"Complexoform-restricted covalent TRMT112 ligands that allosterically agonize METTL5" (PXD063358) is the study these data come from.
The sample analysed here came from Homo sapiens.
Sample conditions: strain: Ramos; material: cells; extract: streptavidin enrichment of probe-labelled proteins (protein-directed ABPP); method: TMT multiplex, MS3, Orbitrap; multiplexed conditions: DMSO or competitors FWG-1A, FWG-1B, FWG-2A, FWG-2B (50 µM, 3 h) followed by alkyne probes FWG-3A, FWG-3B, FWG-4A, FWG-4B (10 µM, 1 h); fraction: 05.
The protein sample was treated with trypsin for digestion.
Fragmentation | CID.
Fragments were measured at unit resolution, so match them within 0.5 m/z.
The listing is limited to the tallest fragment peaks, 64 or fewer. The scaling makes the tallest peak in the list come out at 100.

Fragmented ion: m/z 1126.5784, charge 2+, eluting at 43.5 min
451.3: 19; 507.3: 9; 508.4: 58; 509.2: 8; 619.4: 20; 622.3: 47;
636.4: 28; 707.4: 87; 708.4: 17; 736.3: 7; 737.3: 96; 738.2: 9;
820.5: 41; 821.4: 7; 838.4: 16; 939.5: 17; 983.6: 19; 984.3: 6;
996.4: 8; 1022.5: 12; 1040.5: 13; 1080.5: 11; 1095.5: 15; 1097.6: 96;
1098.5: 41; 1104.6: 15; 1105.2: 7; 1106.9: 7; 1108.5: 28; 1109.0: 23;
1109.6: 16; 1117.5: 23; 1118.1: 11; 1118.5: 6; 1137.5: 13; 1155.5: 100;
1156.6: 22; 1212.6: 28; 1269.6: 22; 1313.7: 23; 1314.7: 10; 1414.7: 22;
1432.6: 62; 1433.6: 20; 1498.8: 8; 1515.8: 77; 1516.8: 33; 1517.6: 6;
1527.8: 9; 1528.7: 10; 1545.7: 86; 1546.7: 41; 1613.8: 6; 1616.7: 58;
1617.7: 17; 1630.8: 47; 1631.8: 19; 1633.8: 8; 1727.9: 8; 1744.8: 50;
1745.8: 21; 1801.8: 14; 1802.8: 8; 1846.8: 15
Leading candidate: [TMTpro]-TTDDTTTDNYIAQGK[TMTpro] (0.99)
Formula: C83[13C]14H156N20[15N]4O36; Theoretical neutral mass: 2251.1465 Da; Mass error: -1.9 ppm; Intensity explained: 89%; Backbone bonds with an ion: 14 of 14; Protein match: tRNA (guanine(27)-N(2))-dimethyltransferase (TRMT1L, Q7Z2T5); Protein's organism: Homo sapiens; Observed mass: 2251.142 Da; Order taken from the database: none
Fragment ions: 451.3 y1 | 507.3 b2 | 508.4 y2 | 509.2 y2 13C | 619.4 y3-NH3 | 622.3 b3 | 636.4 y3 | 707.4 y4 | 708.4 y4 13C | 737.3 b4 | 738.2 b4 13C | 820.5 y5 | 821.4 y5 13C | 838.4 b5 | 939.5 b6 | 983.6 y6 | 1022.5 b7-H2O | 1040.5 b7 | 1080.5 y7-NH3 | 1097.6 y7 | 1098.5 y7 13C | 1117.5 parent-H2O²⁺ | 1137.5 b8-H2O | 1155.5 b8 | 1156.6 b8 13C | 1212.6 y8 | 1269.6 b9 | 1313.7 y9 | 1314.7 y9 13C | 1414.7 y10 or b10-H2O | 1432.6 b10 | 1433.6 b10 13C | 1498.8 y11-NH3 | 1515.8 y11 | 1516.8 y11 13C | 1527.8 b11-H2O | 1528.7 b11-NH3 | 1545.7 b11 | 1546.7 b11 13C | 1613.8 y12-NH3 | 1616.7 b12 | 1617.7 b12 13C | 1630.8 y12 | 1631.8 y12 13C | 1744.8 b13 | 1801.8 b14 | 1802.8 b14 13C | 1846.8 y14